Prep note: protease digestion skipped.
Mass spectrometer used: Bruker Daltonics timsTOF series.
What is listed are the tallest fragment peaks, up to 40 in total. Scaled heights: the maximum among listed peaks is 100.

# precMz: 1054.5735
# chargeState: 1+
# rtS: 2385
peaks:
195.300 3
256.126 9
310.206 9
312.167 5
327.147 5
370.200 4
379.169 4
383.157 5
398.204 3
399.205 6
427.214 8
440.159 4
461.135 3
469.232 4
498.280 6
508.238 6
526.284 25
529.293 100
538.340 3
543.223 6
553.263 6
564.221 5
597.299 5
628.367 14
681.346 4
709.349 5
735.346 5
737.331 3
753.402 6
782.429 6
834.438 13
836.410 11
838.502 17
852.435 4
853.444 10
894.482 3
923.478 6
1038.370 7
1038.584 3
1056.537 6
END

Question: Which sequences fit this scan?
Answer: SEPLVPSAAAL (confidence 99%)

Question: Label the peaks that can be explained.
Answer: 529.293 -> y6, 628.367 -> y7, 838.502 -> y9, 427.214 -> b4, 526.284 -> b5, 852.435 -> b9, 923.478 -> b10, 834.438 -> b9-H2O, 256.126 -> internal PSA, 310.206 -> internal PLV, 398.204 -> internal PSAAA

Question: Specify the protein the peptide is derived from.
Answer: Protein FAM83H (FAM83H, Q6ZRV2), residues 281 to 291.

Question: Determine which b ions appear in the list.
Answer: b4, b5, b9 and b10.

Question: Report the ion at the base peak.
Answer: Assignment for m/z 529.293: y6, i.e. the last 6 residues (PSAAAL), charge 1+.

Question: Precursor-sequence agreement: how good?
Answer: Error in ppm: -4.2 (calculated m/z 1054.5779).